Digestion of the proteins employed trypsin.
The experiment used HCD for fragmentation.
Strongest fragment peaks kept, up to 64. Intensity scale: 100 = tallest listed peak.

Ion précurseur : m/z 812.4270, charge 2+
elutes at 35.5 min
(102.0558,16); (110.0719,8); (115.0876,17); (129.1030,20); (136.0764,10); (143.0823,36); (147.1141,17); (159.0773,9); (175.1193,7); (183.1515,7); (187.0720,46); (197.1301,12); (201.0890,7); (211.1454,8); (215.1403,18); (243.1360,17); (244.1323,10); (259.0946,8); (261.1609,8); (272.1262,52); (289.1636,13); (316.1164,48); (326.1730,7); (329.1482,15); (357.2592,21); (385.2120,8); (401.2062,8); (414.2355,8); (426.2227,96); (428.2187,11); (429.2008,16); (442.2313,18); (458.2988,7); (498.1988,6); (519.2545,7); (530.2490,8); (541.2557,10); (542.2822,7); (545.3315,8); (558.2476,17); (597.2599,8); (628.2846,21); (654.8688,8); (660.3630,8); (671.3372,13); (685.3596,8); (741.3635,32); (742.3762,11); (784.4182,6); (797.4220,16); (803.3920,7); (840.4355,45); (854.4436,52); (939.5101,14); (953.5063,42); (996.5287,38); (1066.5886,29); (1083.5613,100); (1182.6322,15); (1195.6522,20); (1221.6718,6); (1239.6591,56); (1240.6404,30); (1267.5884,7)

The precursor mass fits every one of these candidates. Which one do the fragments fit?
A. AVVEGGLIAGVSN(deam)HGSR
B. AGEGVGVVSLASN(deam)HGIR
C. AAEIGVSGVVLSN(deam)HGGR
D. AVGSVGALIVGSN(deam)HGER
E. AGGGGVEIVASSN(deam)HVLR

The answer is C. In terms of matched b and y ions, the counts are 1 for A, 1 for B, 19 for C, 2 for D and 1 for E.

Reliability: very high, 99%
Annotated peaks: 102.0558 E immonium | 110.0719 H immonium | 115.0876 a2 | 143.0823 b2 | 175.1193 y1 | 201.0890 internal AE | 215.1403 internal EI-CO | 243.1360 internal EI | 244.1323 a3 | 272.1262 b3 | 289.1636 y3 | 385.2120 b4 | 414.2355 a5 | 426.2227 y4 | 442.2313 b5 | 541.2557 y5 | 542.2822 y11++ | 628.2846 y6 | 685.3596 b8 | 741.3635 y7 | 784.4182 b9 | 840.4355 y8 | 939.5101 y9 | 996.5287 y10 | 1083.5613 y11 | 1182.6322 y12 | 1239.6591 y13